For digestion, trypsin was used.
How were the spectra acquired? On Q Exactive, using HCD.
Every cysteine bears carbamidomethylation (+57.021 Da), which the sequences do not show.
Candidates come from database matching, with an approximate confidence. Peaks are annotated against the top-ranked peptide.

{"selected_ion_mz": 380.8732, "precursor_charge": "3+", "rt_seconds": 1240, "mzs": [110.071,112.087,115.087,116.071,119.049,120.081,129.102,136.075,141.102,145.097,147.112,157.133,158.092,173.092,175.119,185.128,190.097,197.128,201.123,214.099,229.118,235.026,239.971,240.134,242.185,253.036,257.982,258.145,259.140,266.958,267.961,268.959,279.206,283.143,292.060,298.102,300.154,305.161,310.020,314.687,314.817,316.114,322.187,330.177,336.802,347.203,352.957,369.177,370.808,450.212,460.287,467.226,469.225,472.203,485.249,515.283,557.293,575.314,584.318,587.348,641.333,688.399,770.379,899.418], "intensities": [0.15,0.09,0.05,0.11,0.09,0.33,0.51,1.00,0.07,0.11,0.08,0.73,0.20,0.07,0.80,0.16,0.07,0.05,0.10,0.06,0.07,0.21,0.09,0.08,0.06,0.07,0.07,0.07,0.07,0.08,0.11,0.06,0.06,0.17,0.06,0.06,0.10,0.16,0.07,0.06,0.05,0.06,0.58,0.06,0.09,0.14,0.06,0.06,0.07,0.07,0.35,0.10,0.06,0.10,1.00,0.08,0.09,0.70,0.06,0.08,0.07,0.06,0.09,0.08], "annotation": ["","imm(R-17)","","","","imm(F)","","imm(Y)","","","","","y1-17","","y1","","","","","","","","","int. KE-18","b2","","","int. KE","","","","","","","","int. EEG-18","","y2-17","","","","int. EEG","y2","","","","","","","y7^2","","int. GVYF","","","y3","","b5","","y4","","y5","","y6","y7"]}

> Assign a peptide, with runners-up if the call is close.
IKEEGVYFR
Estimated probability: 99%

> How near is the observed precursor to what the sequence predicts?
+0.2 ppm, based on a calculated m/z of 380.8731.

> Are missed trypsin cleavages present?
The count is 1, after K2.